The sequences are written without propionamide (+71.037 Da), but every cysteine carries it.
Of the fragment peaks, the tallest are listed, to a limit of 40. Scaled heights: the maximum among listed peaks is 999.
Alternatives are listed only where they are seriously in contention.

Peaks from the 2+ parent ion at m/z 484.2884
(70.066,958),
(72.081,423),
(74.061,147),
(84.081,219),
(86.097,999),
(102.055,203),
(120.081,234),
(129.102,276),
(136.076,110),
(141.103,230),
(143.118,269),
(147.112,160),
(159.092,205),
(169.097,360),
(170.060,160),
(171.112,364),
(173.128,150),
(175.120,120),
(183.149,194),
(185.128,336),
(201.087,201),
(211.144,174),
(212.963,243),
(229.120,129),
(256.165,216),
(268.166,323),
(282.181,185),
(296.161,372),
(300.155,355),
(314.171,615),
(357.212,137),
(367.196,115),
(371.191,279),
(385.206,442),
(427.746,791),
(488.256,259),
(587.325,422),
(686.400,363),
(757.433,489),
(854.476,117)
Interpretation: LPAVVQNAR
Certainty: 0.99
PTMs: none | Chemical formula: C42H74N14O12 | Explained intensity: 57% | Bonds covered: 6 of 8 | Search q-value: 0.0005 | Species: Bos taurus
Fragment matches: imm(P) 70.066, imm(V) 72.081, imm(L/I) 86.097, int. PA-CO 141.103, int. AV-CO 143.118, int. PA 169.097, int. AV 171.112, y1 175.120, a2 183.149, b2 211.144, int. PAV 268.166, b3 282.181, y8++ 427.746, y4 488.256, y5 587.325, y6 686.400, y7 757.433, y8 854.476

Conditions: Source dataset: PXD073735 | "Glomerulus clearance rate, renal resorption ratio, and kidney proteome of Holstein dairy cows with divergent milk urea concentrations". Source organism: Bos taurus. Digestion protease: trypsin. Analysis was carried out on Q Exactive HF.